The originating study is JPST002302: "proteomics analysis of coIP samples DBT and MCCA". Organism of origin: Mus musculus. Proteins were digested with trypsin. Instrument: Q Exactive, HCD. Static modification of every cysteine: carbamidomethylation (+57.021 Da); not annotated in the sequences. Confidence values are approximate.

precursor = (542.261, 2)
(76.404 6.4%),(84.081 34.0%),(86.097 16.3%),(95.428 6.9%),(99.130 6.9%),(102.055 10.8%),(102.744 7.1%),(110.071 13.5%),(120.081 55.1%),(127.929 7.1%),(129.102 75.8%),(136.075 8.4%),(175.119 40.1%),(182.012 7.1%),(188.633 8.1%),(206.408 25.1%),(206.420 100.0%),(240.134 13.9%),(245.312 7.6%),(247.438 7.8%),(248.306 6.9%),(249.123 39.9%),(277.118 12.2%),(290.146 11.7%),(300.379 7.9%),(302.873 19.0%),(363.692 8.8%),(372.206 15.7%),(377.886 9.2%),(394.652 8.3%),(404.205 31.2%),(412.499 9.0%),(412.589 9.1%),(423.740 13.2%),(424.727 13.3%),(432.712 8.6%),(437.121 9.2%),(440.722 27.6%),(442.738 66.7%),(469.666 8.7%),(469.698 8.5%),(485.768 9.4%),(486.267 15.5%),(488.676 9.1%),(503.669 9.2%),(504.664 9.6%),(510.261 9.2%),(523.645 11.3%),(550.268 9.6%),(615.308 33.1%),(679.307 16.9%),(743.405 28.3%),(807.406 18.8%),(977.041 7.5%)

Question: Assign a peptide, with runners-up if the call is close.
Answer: {"FEKEM[Oxidation]IDR": "very strong, 99%"}

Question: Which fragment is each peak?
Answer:
m/z 84.081: imm K-NH3
m/z 86.097: imm L/I
m/z 102.055: imm E
m/z 120.081: imm F
m/z 175.119: y1
m/z 249.123: a2
m/z 277.118: b2
m/z 290.146: y2
m/z 372.206: y6-CH4SO^2
m/z 404.205: y6^2
m/z 486.267: y4-CH4SO
m/z 510.261: parent-CH4SO^2
m/z 550.268: y4
m/z 615.308: y5-CH4SO
m/z 679.307: y5
m/z 743.405: y6-CH4SO
m/z 807.406: y6

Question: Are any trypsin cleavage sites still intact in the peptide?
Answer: Yes: after K3 (1 in all).

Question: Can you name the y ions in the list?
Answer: y1, y2, y4, y5 and y6.

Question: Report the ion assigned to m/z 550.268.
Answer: The ion y4 accounts for m/z 550.268: the last 4 residues (MIDR), charge 1+.